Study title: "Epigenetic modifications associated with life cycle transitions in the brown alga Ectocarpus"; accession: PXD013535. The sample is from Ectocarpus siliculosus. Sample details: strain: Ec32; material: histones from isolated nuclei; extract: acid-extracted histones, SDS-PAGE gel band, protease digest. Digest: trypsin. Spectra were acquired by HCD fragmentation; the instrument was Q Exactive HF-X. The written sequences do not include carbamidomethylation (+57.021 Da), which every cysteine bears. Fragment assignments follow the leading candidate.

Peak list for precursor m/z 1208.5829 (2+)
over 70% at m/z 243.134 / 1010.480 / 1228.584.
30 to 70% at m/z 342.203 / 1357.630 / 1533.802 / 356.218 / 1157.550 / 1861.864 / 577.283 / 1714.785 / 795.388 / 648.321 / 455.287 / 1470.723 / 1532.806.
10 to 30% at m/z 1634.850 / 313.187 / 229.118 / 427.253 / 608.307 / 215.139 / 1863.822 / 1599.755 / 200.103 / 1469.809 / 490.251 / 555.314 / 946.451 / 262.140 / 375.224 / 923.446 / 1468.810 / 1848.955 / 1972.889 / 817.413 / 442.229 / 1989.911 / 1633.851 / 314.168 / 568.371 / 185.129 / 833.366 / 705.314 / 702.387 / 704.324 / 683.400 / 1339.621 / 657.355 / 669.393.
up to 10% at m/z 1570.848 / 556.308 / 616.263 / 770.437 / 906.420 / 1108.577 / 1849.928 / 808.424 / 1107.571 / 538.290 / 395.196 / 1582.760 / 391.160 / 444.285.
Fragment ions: 262.140 is y2 | 375.224 is y3 | 490.251 is y4 | 577.283 is y5 | 648.321 is y6 | 795.388 is y7 | 923.446 is y8 | 1010.480 is y9 | 1157.550 is y10 | 1228.584 is y11 | 1357.630 is y12 | 1470.723 is y13 | 1599.755 is y14 | 1714.785 is y15 | 1861.864 is y16 | 1989.911 is y17 | 243.134 is b2 | 356.218 is b3 | 427.253 is b4 | 555.314 is b5 | 702.387 is b6 | 817.413 is b7 | 946.451 is b8 | 906.420 is y8-NH3 | 1339.621 is y12-H2O | 1972.889 is y17-NH3 | 538.290 is b5-NH3 | 215.139 is a2 | 185.129 is internal LA | 200.103 is internal AQ | 313.187 is internal LAQ | 391.160 is internal QFD | 442.229 is internal ELAQ
Rank 1: LELAQFDELEAFSQFASDLDK
Confidence: almost certain, 99%
Modifications: none; Chemical formula: C109H162N24O38; Bonds covered: 18 of 20; Protein: ATP synthase subunit alpha, chloroplastic (atpA, D1J797)
Likely interfering peptide: DLLLLDVTPLSQGIETVGGVM(ox)TK, 2+, precursor 1208.16. Ions: 229.118 is b2 | 342.203 is b3 | 395.196 is y3 | 455.287 is b4 | 568.371 is b5 | 608.307 is y6 | 683.400 is b6 | 808.424 is y8 | 1107.571 is y11 | 1532.806 is y15 | 1633.851 is y16